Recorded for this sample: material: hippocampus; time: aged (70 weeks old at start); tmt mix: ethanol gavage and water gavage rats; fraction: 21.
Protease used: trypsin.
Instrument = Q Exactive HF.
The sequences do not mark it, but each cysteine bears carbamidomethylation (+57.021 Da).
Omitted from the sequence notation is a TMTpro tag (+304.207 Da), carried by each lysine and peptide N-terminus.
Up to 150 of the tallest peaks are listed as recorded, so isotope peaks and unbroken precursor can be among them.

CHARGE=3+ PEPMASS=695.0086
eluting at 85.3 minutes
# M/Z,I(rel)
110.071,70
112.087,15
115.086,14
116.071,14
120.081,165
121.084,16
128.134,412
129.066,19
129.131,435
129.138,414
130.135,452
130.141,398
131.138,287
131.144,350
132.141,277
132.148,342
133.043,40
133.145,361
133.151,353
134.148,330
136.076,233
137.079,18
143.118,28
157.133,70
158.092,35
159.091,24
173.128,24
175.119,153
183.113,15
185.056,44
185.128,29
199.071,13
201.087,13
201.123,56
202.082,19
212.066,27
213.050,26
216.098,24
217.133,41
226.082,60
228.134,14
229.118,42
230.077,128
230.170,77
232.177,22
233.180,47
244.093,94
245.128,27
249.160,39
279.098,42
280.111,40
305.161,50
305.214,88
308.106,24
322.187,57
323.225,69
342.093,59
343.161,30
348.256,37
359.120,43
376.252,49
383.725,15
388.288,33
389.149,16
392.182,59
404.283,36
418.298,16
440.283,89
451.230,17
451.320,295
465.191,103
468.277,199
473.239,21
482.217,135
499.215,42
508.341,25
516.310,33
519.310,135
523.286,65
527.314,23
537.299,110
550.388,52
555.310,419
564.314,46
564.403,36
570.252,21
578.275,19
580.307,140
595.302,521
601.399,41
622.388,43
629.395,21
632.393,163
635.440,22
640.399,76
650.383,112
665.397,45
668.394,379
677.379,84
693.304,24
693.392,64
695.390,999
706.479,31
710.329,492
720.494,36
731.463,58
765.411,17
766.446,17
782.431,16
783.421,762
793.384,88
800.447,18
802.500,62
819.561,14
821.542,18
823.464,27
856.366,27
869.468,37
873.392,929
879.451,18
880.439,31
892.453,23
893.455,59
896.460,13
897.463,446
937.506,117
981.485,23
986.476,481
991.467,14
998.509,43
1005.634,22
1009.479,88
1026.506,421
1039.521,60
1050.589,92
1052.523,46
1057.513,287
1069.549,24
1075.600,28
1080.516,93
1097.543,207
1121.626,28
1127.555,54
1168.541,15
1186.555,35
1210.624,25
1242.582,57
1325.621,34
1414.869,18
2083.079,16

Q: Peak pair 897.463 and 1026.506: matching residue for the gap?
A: The residue mass of glutamate (E) is 129.043, which matches the gap of 129.043.

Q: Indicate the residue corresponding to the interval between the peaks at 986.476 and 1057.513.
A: The residue matching the gap of 71.037 is alanine (A), residue mass 71.037.

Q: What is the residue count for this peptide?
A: 14 residues long.

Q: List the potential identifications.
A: YSIDNEALYDICFR
Conf.: 0.99

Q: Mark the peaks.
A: [(175.119, "y1"), (322.187, "y2"), (482.217, "y3"), (595.302, "y4"), (710.329, "y5"), (873.392, "y6"), (986.476, "y7"), (1057.513, "y8"), (1186.555, "y9"), (468.277, "b1"), (555.310, "b2"), (668.394, "b3"), (783.421, "b4"), (897.463, "b5"), (1026.506, "b6"), (1097.543, "b7"), (1210.624, "b8"), (158.092, "y1-NH3"), (305.161, "y2-NH3"), (465.191, "y3-NH3"), (578.275, "y4-NH3"), (693.304, "y5-NH3"), (856.366, "y6-NH3"), (1168.541, "y9-H2O"), (537.299, "b2-H2O"), (650.383, "b3-H2O"), (765.411, "b4-H2O"), (879.451, "b5-H2O"), (880.439, "b5-NH3"), (1009.479, "b6-NH3"), (1080.516, "b7-NH3"), (440.283, "a1"), (527.314, "a2"), (640.399, "a3"), (869.468, "a5"), (998.509, "a6"), (1069.549, "a7"), (157.133, "internal AL-CO"), (173.128, "internal SI-CO"), (183.113, "internal SI-H2O"), (185.128, "internal AL"), (201.087, "internal EA"), (201.123, "internal SI"), (202.082, "internal DN-CO"), (216.098, "internal NE-CO"), (226.082, "internal NE-H2O"), (229.118, "internal ID"), (230.077, "internal DN"), (244.093, "internal NE"), (279.098, "internal YD"), (280.111, "internal CF-CO"), (308.106, "internal CF"), (343.161, "internal IDN"), (359.120, "internal DNE"), (389.149, "internal DIC"), (392.182, "internal LYD"), (112.087, "immonium R-NH3"), (120.081, "immonium F"), (133.043, "immonium C(cam)"), (136.076, "immonium Y"), (305.214, "whole tag"), (128.134, "reporter"), (129.131, "reporter"), (129.138, "reporter"), (130.135, "reporter"), (130.141, "reporter"), (131.138, "reporter"), (131.144, "reporter"), (132.141, "reporter"), (132.148, "reporter"), (133.145, "reporter"), (133.151, "reporter"), (134.148, "reporter"), (121.084, "immonium F+i"), (137.079, "immonium Y+i")]

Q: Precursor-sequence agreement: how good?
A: Against the calculated m/z of 695.0090, the error is -0.6 ppm.

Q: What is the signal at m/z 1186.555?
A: The peak at m/z 1186.555 is y9: the last 9 residues (EALYDICFR), charge 1+.